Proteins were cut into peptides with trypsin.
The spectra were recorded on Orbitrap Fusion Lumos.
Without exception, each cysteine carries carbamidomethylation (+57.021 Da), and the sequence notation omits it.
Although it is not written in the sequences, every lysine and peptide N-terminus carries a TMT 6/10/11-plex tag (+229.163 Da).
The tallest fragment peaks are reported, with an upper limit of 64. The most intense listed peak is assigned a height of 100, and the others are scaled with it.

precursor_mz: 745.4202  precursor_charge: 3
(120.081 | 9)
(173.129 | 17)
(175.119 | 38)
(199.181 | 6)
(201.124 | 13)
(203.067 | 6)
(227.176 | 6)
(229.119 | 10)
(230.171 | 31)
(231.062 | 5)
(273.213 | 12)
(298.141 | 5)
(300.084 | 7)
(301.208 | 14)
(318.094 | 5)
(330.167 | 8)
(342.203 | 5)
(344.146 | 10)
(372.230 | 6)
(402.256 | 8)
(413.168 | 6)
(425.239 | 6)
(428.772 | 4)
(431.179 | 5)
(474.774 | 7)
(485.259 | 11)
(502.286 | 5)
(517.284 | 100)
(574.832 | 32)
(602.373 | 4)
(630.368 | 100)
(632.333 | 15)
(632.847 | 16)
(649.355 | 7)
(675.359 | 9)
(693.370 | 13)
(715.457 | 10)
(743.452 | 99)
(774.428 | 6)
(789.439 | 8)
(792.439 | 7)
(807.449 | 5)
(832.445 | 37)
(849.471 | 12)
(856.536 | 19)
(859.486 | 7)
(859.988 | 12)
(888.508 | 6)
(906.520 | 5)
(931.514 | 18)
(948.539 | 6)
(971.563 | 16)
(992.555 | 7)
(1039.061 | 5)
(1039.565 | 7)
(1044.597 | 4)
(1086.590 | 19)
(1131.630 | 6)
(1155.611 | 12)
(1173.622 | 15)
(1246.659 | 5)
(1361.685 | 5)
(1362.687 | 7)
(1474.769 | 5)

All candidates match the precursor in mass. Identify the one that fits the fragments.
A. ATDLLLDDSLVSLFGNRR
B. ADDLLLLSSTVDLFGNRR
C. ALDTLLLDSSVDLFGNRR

A fits best. b and y ions that find a matching peak: 18 for A, 4 for B and 7 for C.

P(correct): 99%
Interpreted peaks: 175.12 y1, 502.29 y4, 649.36 y5, 849.47 y7, 425.24 y7^2, 948.54 y8, 474.77 y8^2, 574.83 y10^2, 859.49 y15^2, 301.21 b1, 402.26 b2, 517.28 b3, 630.37 b4, 743.45 b5, 856.54 b6, 971.56 b7, 1086.59 b8, 1173.62 b9, 485.26 y4-NH3, 832.45 y7-NH3, 931.51 y8-NH3, 1044.60 y9-NH3, 1131.63 y10-NH3, 1246.66 y11-NH3, 1361.69 y12-NH3, 1474.77 y13-NH3, 1155.61 b9-H2O, 273.21 a1, 602.37 a4, 715.46 a5, 173.13 SL-CO internal, 199.18 LL-CO internal, 201.12 SL internal, 203.07 DS internal, 227.18 LL internal, 229.12 DL internal, 231.06 DD internal, 300.08 DDS-H2O internal, 318.09 DDS internal, 330.17 TDL internal, 342.20 DLL internal, 344.15 LDD internal, 431.18 LDDS internal, 120.08 imm. F, 230.17 cleaved tag, 859.99 y15^2 13C, 1362.69 y12-NH3 13C